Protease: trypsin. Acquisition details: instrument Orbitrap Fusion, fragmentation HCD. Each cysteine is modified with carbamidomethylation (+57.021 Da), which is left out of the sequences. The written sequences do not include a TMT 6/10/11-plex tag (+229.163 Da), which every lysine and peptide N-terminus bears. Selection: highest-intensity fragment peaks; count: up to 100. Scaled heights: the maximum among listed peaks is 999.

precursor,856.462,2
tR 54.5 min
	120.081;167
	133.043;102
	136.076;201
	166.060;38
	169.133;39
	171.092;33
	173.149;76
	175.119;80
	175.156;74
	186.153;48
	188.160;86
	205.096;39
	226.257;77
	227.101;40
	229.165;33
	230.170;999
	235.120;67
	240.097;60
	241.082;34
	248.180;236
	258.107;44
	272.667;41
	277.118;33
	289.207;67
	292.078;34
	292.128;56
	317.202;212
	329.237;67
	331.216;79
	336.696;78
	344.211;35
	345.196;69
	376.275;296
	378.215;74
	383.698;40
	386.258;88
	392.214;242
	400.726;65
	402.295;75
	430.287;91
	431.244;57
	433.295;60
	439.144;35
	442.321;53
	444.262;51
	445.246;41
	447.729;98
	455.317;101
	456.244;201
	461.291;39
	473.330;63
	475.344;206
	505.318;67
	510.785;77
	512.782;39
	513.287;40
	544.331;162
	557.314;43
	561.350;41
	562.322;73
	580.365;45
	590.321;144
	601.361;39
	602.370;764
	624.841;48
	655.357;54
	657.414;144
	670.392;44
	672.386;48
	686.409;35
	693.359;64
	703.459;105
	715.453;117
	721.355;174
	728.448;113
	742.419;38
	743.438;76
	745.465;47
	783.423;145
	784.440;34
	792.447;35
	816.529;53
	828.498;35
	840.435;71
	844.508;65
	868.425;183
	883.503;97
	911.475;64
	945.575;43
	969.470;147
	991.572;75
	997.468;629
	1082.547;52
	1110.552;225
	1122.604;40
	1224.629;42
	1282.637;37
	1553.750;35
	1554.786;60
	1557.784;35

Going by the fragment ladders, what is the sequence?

The 2+ precursor ion, m/z 856.462, has neutral mass 1710.909 Da.

Beginning at water plus a proton (19.018), read the y ions from the C-terminus:
y2 505.318: +486.300 = tentatively E + K(+229.16), order unknown
y3 602.370: +97.052 = P
y4 715.453: +113.083 = L/I
y6 991.572: +276.119 = tentatively E + F, order unknown
y7 1122.604: +131.032 = M
y8 1282.637: +160.033 = C(+57.02)
Step from the final y ion to the whole peptide (MH+): 429.28 = tentatively L/I + S, or T + V, after taking off the terminal +229.16, order unknown

b fragments, read from the N-terminus, starting with one proton (1.007):
b1 317.202: +316.195 = S with the terminal +229.16
b2 430.287: +113.085 = L/I
b3 590.321: +160.034 = C(+57.02)
b4 721.355: +131.034 = M
b5 868.425: +147.070 = F
b6 997.468: +129.043 = E
b7 1110.552: +113.084 = L/I
Going from the last b ion to the whole peptide (MH+ minus water): 583.35 = a stretch of undetermined residues

The steps fix SLCMFELP<486.300>, where a mass stands for residues that they leave open. I and L are not distinguished.

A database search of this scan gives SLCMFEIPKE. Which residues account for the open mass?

Gap 486.300 -> K(+229.16)E (486.300)
Peptide mass: 1710.909 Da (calculated).

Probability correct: 99%
Annotated peaks:
* 120.081 = immonium F
* 133.043 = immonium C(cam)
* 230.170 = intact tag
* 289.207 = a1+
* 317.202 = b1+
* 402.295 = a2+
* 430.287 = b2+
* 439.144 = internal CMF
* 505.318 = y2+
* 562.322 = a3+
* 590.321 = b3+
* 602.370 = y3+
* 693.359 = a4+
* 715.453 = y4+
* 721.355 = b4+
* 840.435 = a5+
* 868.425 = b5+
* 969.470 = a6+
* 991.572 = y6+
* 997.468 = b6+
* 1110.552 = b7+
* 1122.604 = y7+
* 1282.637 = y8+